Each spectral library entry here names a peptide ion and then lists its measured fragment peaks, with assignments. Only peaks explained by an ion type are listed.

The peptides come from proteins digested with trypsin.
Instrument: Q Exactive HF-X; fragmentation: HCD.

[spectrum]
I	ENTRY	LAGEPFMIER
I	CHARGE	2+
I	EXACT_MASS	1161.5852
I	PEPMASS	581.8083
> 102.056;381 (E immonium)
> 120.082;3308 (F immonium)
> 129.068;445 (int(AG))
> 157.136;3616 (a2+)
> 159.078;385 (int(GE-CO))
> 175.121;1196 (y1+)
> 185.131;3586 (b2+)
> 187.074;1259 (int(GE))
> 217.137;389 (int(PF-CO))
> 242.153;2751 (b3+)
> 245.132;371 (int(PF))
> 258.111;795 (int(AGE))
> 343.202;1371 (a4+)
> 371.196;835 (b4+)
> 376.171;367 (int(PFM))
> 396.712;2091 (y6++)
> 417.253;468 (y3+)
> 548.291;644 (y4+)
> 695.361;638 (y5+)
> 775.398;377 (y6-NH3+)
> 792.417;10000 (y6+)
> 978.485;3967 (y8+)
> 1049.526;2133 (y9+)
Confidence: 99%

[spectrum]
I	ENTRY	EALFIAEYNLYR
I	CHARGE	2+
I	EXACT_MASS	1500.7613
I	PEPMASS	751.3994
> 120.083;3782 (F immonium)
> 173.094;1122 (a2+)
> 175.121;957 (y1+)
> 183.079;936 (b2-H2O+)
> 185.132;425 (int(AL))
> 201.090;5322 (b2+)
> 233.168;1857 (int(LF-CO))
> 261.163;1506 (int(LF))
> 286.180;194 (a3+)
> 296.164;1278 (b3-H2O+)
> 314.175;4563 (b3+)
> 332.201;596 (int(ALF))
> 338.186;595 (y2+)
> 374.248;203 (int(LFI))
> 433.251;989 (a4+)
> 443.234;1189 (b4-H2O+)
> 451.272;223 (y3+)
> 461.245;1948 (b4+)
> 546.336;298 (a5+)
> 556.321;284 (b5-H2O+)
> 565.317;883 (y4+)
> 574.333;214 (b5+)
> 728.382;2426 (y5+)
> 857.425;2942 (y6+)
> 928.464;10000 (y7+)
> 1041.549;5522 (y8+)
> 1188.619;3657 (y9+)
> 1301.698;508 (y10+)
Confidence: 99%